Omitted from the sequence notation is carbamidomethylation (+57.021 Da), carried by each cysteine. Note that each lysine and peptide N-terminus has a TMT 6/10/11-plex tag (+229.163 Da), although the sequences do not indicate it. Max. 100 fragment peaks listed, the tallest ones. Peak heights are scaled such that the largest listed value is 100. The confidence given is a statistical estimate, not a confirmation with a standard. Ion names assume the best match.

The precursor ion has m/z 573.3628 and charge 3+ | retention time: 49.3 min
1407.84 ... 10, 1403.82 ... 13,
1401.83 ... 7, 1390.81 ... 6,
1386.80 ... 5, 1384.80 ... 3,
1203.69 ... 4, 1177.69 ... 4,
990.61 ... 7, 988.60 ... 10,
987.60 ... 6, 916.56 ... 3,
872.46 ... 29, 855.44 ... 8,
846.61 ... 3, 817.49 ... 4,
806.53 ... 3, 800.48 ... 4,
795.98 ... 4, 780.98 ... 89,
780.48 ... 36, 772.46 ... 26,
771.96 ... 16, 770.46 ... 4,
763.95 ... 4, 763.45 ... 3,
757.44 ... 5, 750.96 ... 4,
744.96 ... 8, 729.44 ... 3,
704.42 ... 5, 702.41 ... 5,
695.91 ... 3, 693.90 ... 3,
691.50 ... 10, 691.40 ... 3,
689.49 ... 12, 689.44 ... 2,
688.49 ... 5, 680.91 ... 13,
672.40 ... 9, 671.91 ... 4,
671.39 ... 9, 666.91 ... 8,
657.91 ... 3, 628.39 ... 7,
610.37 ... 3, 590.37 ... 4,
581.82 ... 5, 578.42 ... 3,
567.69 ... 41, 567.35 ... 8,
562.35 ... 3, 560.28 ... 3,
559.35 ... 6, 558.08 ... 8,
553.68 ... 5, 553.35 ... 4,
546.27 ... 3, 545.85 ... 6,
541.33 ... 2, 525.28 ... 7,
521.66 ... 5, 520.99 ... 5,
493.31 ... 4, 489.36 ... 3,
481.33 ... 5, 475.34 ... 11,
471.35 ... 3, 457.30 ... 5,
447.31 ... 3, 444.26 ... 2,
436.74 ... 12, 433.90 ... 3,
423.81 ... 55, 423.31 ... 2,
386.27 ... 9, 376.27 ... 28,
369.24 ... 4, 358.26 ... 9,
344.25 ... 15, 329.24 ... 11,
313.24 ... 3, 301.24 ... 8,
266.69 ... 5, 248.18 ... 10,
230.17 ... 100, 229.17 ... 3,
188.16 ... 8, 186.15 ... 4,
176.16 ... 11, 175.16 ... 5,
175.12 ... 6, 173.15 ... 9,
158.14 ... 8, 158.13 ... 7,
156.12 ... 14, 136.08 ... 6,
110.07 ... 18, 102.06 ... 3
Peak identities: 376.27 = y1 +K | 846.61 = y3 +LK | 423.81 = y3^2 | 481.33 = y4^2 +D | 545.85 = y5^2 +E | 610.37 = y6^2 +E | 666.91 = y7^2 +L | 386.27 = b1 +R | 628.39 = b3 +LE | 757.44 = b4 +E | 872.46 = b5 +D | 436.74 = b5^2 | 671.91 = b7^2 +LK | 358.26 = y1-H2O | 657.91 = y7-H2O^2 | 855.44 = b5-NH3 | 729.44 = a4 | 567.35 = precursor-H2O^3 | 567.69 = precursor-NH3^3 | 102.06 = imm E | 230.17 = intact tag
Leading candidate: RLEEDLKK
P(correct): 75%
Competing matches: REIEDKLK (25%)
Measured neutral mass: 1717.067 Da

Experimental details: Taxonomy: Mus musculus. Conditions of this sample: material: CD4+ T cell blasts; extract: streptavidin affinity purification; mixed: p110δ-AviTag vs control pull-down, unstimulated vs TCR-stimulated. Cleaved with trypsin. Run on Q Exactive Plus, fragmented with HCD.